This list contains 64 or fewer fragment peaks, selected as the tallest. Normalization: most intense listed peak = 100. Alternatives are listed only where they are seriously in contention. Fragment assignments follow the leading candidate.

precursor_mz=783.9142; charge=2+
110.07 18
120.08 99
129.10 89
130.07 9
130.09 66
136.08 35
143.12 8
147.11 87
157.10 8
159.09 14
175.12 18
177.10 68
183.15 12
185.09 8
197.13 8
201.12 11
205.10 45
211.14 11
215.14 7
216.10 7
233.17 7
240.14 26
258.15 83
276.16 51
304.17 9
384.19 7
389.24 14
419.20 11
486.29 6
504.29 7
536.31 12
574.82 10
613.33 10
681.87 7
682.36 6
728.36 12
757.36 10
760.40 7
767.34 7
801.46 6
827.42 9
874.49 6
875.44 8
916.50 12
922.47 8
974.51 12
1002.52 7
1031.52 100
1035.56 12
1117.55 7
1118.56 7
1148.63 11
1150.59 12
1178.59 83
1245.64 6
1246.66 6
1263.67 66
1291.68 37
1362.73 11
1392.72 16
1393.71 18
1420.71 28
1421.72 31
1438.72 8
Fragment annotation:
120.08	immonium F
129.10	y1-H2O
130.09	y1-NH3
147.11	y1
177.10	a2
205.10	b2
258.15	y2-H2O
276.16	y2
304.17	b3
389.24	y3
419.20	b4
536.31	y4
574.82	y9++
681.87	y11++
801.46	b7
916.50	b8
922.47	y7
1031.52	b9
1035.56	y8
1148.63	y9
1150.59	a10
1178.59	b10
1245.64	y10-H2O
1263.67	y10
1291.68	b11
1362.73	y11
1392.72	a12
1393.71	a12 M+1
1420.71	b12
1421.72	b12 M+1
Peptide call: GFVDLLRDDFIEK (confidence 99%)
PTMs: none
Chemical formula: C72H111N17O22
Monoisotopic mass: 1565.8090 Da
Intensity explained: 76%
Backbone bonds with an ion: 11 of 12
Neutral mass: 1565.814 Da
Peptide ends: one end was not made by the enzyme

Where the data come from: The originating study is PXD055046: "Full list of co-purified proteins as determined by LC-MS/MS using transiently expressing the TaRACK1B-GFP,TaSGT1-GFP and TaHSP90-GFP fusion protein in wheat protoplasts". The sample was obtained from Triticum aestivum. GFP-tagged wheat proteins TaRACK1B, TaSGT1 and TaHSP90 were transiently expressed in wheat protoplasts and immunoprecipitated to identify their co-purifying interacting proteins by LC-MS/MS. Each run holds the pull-down of one bait protein. The peptides result from digestion with trypsin. Dissociation method: HCD.